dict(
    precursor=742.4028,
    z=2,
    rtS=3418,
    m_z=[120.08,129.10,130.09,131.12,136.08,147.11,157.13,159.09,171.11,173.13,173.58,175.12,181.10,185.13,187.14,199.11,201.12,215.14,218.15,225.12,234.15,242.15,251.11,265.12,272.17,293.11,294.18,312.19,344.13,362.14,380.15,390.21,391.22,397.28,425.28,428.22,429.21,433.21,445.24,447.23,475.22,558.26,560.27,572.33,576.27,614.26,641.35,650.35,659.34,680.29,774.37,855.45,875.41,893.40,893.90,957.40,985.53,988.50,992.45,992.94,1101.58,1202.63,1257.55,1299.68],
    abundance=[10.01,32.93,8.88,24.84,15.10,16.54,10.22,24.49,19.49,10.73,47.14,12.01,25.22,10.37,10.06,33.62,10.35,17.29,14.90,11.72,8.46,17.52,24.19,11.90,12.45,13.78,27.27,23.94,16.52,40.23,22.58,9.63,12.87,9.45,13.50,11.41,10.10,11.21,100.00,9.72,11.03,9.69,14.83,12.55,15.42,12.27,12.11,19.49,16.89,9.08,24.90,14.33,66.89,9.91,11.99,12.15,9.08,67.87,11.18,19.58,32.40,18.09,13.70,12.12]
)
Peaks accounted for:
147.11,y1 +K
234.15,y2 +S
445.24,y4 +PN
560.27,y5 +D
659.34,y6 +V
774.37,y7 +D
875.41,y8 +T
988.50,y9 +L
1101.58,y10 +I
1202.63,y11 +T
1299.68,y12 +P
650.35,y12++
185.13,b2 +LA
129.10,y1-H2O
130.09,y1-NH3
428.22,y4-NH3
641.35,y12-H2O++
157.13,a2
294.18,int PTI-H2O
312.19,int PTI
425.28,int PTIL
Candidates:
1) LAPTILTDVDPNSK (secure, 99%)
Error: -1.3 ppm
Specificity: one end was not made by the enzyme
Stretches of unproven order: L1-A2, P11-N12

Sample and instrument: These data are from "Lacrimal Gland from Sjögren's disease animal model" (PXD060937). The sample was obtained from Mus musculus. Experimental condition: material: lacrimal gland; strain: BALB/c; health: healthy control; time: 38 weeks of age; extract: urea lysate, S-Trap tryptic digest. Proteins were proteolysed with trypsin. Instrument: Orbitrap Fusion ETD (fragmentation by HCD).